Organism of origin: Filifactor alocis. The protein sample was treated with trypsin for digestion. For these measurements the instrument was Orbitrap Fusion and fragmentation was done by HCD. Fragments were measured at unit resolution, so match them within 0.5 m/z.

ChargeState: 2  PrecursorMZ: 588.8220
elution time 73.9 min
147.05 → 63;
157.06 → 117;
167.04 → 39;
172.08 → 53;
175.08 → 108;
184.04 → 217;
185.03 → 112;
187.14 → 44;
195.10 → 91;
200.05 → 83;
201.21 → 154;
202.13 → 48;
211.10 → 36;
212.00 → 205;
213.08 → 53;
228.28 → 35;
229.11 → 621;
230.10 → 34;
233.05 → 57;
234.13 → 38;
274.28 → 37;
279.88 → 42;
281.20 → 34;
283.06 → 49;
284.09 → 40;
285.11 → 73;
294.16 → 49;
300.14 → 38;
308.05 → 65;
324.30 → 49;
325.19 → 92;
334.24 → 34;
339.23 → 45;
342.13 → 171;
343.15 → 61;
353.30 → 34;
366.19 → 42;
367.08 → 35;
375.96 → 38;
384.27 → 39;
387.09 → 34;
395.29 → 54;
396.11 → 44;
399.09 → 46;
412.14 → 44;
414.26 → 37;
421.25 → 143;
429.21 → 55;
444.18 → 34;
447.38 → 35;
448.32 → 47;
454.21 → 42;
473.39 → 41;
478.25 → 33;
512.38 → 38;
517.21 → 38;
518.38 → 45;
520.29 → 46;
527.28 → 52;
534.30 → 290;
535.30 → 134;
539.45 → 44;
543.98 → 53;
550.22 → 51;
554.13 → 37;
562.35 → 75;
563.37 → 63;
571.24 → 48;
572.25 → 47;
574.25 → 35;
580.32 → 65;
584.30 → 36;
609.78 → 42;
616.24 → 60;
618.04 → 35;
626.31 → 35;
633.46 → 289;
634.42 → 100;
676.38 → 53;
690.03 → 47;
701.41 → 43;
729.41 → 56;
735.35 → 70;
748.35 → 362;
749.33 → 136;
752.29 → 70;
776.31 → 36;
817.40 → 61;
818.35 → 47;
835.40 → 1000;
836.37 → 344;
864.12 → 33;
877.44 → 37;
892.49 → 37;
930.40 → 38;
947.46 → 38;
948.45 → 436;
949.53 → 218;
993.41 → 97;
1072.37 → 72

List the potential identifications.
NNLSDVIFVR (99%)

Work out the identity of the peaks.
ion	m/z
y1-H2O	157.06
y1	175.08
a2	201.21
b2-H2O	211.10
b2-NH3	212.00
b2	229.11
y2	274.28
b3-NH3	325.19
b3	342.13
b4-NH3	412.14
y3	421.25
b4	429.21
y4	534.30
y4 M+1	535.30
b6-NH3	626.31
y5	633.46
y5 M+1	634.42
y6	748.35
y6 M+1	749.33
y7-H2O	817.40
y7	835.40
y7 M+1	836.37
y8	948.45
y8 M+1	949.53

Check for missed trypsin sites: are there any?
Zero missed sites.

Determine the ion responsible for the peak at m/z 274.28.
m/z 274.28 is identified as y2, representing the last 2 residues (VR), charge 1+.

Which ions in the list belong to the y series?
y1, y2, y3, y4, y5, y6, y7 and y8.